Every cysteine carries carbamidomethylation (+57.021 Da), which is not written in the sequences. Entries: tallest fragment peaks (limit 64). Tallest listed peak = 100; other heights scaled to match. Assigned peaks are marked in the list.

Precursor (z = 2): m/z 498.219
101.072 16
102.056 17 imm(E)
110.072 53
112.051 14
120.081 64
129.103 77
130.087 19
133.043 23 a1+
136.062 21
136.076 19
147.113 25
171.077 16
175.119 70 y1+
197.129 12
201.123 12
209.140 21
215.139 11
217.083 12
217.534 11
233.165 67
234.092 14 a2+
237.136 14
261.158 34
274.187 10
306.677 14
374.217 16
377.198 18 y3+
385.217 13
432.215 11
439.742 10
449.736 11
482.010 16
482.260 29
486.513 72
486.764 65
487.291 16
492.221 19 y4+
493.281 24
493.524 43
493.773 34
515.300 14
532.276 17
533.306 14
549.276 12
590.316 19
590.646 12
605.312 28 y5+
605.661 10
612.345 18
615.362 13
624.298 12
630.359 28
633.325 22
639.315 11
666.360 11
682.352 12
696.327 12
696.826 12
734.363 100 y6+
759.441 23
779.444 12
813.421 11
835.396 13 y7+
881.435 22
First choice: CTELDMAR, very high
Mods: only the fixed ones; Calculated mass: 994.4212 Da; Cleavages seen: 6 of 7; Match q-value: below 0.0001; From protein: Integrin alpha-9 (Itga9, B8JK39)

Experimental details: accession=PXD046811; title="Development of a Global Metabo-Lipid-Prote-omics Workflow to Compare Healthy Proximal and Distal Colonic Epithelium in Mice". This sample is of Mus musculus origin. Sample details: genotype: wild type; health: healthy. Protein digestion was performed with trypsin. Spectra were recorded on Q Exactive HF-X using HCD fragmentation.